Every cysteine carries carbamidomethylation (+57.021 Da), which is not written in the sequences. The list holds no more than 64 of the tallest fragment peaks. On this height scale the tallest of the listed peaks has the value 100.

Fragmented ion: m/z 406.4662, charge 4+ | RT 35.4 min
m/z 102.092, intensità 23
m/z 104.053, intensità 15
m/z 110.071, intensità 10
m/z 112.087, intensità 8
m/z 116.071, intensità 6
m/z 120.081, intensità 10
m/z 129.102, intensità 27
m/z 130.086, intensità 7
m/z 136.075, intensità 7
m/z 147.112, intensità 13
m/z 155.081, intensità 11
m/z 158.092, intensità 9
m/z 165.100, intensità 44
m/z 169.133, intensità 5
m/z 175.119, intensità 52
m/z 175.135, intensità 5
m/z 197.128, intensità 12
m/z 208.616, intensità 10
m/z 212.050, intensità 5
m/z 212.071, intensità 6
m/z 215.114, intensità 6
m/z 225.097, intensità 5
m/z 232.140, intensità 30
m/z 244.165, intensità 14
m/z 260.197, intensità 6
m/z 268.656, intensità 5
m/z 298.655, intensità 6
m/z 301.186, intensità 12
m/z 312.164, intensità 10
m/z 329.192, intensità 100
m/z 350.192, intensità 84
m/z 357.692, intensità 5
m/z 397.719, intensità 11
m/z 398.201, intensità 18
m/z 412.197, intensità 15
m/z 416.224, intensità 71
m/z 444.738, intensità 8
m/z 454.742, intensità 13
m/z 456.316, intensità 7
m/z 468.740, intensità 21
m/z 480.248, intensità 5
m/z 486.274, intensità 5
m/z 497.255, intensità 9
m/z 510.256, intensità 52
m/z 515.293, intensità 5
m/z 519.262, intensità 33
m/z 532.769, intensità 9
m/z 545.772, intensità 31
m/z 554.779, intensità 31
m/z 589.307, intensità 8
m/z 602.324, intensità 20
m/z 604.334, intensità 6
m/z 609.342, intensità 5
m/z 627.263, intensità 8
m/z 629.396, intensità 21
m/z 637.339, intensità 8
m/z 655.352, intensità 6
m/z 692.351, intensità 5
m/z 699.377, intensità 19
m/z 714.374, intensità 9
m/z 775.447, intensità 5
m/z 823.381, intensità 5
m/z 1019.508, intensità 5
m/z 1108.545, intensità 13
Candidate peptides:
* MSDHRPVLTAVSPGR (99%)
Calculated mass: 1621.8359 Da | Error: -0.1 ppm | Share of listed intensity explained: 58% | Backbone bonds with an ion: 9 of 14 | Measured neutral mass: 1621.836 Da
Labelled peaks:
104.053,M immonium
110.071,H immonium
112.087,R-NH3 immonium
155.081,int(PG)
158.092,y1-NH3
165.100,y3++
169.133,int(PV-CO)
175.119,y1
197.128,int(PV)
208.616,y4++
215.114,y2-NH3
232.140,y2
312.164,y3-NH3
329.192,y3
412.197,b7++
416.224,y4
468.740,b8++
510.256,b9-H2O++
515.293,y5
519.262,b9++
545.772,b10-H2O++
554.779,b10++
627.263,b5
823.381,b7
1019.508,b9-H2O
1108.545,b10

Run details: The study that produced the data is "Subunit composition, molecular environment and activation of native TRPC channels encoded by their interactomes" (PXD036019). Species in the dataset: Mus musculus and Rattus norvegicus. The sample: material: brain plasma membrane-enriched fraction; genotype: TRPC1 knockout; treatment: affinity purification with anti-TRPC1 antibodies (1A+1B); extract: solubilised in ComplexioLyte CL-91. For digestion, trypsin was used.